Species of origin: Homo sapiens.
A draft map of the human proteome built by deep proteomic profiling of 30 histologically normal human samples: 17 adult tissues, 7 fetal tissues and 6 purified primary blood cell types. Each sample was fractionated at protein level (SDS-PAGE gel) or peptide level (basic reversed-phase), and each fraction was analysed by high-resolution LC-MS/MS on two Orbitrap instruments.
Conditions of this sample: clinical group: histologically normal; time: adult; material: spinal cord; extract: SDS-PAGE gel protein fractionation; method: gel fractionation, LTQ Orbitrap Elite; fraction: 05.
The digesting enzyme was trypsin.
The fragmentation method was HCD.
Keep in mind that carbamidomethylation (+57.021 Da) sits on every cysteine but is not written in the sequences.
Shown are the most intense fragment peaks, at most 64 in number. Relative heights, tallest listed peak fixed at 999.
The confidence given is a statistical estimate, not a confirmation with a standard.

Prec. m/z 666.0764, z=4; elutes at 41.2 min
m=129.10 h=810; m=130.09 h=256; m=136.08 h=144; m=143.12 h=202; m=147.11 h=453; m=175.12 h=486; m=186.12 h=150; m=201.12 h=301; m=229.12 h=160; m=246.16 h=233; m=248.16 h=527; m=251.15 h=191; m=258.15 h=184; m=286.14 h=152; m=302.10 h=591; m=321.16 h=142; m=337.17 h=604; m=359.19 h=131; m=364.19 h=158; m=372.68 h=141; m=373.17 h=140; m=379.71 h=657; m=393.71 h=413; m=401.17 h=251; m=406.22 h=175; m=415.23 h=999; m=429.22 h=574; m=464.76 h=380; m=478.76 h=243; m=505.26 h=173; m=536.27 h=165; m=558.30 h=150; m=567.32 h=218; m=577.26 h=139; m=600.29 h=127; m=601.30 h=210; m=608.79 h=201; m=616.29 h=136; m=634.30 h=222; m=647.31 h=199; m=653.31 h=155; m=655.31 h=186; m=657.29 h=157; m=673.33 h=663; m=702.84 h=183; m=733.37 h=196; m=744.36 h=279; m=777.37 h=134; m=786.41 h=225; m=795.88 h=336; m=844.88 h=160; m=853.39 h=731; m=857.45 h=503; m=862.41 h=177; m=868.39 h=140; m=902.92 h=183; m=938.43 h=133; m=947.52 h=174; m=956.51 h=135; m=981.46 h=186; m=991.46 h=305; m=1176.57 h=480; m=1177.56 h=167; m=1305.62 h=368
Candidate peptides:
#1 GSRKEDIAVN[+0.9840]GEVEGKEEVEQETK (99%)
Backbone bonds with an ion: 16 of 23
Measured neutral mass: 2660.276 Da
Residues whose order the peaks leave open: G1-E5, G11-E12, G15-K16, Q21-E22
Peak annotations: y1-18 129.10, y1-17 130.09, y1 147.11, internal-GK 186.12, internal-DI-28 201.12, internal-DI 229.12, y2 248.16, internal-KE 258.15, internal-AVN[+0.9840] 286.14, internal-N[+0.9840]GE 302.10, b6^2+ 337.17, y3-18 359.19, internal-KED 373.17, b7^2+ 393.71, internal-VN[+0.9840]GE 401.17, b8^2+ 429.22, b9^2+ 478.76, y4 505.26, b10^2+ 536.27, b5 558.30, y5-18 616.29, y5 634.30, y11^2+ 653.31, b6-18 655.31, b6 673.33, y12^2+ 702.84, y6 733.37, b7 786.41, y14^2+ 795.88, y15-17^2+ 844.88, y15^2+ 853.39, b8 857.45, y7 862.41, y16^2+ 902.92, y17^2+ 938.43, b9 956.51, y8 991.46, y10 1176.57, y11 1305.62